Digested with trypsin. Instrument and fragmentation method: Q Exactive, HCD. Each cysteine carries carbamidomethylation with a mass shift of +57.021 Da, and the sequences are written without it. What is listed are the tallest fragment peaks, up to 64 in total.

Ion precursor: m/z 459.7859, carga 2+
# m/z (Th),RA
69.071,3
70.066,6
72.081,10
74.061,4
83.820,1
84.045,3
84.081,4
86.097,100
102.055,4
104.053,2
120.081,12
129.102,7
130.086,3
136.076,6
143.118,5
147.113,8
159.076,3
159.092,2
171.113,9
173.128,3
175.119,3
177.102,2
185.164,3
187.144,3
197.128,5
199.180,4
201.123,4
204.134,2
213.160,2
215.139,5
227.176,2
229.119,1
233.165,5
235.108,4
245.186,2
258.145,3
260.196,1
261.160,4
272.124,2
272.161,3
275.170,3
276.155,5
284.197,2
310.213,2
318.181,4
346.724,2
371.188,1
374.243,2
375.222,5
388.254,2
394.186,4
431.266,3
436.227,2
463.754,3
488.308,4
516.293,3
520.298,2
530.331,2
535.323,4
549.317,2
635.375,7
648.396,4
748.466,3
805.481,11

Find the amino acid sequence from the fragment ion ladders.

At charge 2+, a precursor m/z of 459.7859 gives a neutral mass of 917.557 Da.

Beginning at water plus a proton (19.018), read the y ions from the C-terminus:
y1 147.113: +128.095 = K
y2 276.155: +129.042 = E
y3 375.222: +99.067 = V
y4 488.308: +113.086 = L/I
y5 635.375: +147.067 = F
y6 748.466: +113.091 = L/I
y7 805.481: +57.015 = G
Final y -> MH+: 113.08 = L/I

b series, read from the N-terminus, beginning at a proton (1.007):
b2 171.113: +170.106 = a mass that would fit A + V, or G + L/I
b3 284.197: +113.084 = L/I
b4 431.266: +147.069 = F

The peptide assignment is IGLFLVEK, for which the calculated mass is 917.559 Da. Telling L from I takes more than these masses.

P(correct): 0.99
Ion assignments: 72.08 is imm. V | 84.05 is imm. E-H2O | 84.08 is imm. K-NH3 | 86.10 is imm. L/I | 102.06 is imm. E | 120.08 is imm. F | 129.10 is y1-H2O | 130.09 is y1-NH3 | 143.12 is a2 | 147.11 is y1 | 171.11 is b2 | 185.16 is int(LV-CO) | 201.12 is int(VE-CO) | 213.16 is int(LV) | 229.12 is int(VE) | 233.17 is int(LF-CO) | 258.15 is y2-H2O | 261.16 is int(LF) | 276.16 is y2 | 284.20 is b3 | 318.18 is int(GLF) | 374.24 is int(LFL) | 375.22 is y3 | 431.27 is b4 | 488.31 is y4 | 635.38 is y5 | 748.47 is y6 | 805.48 is y7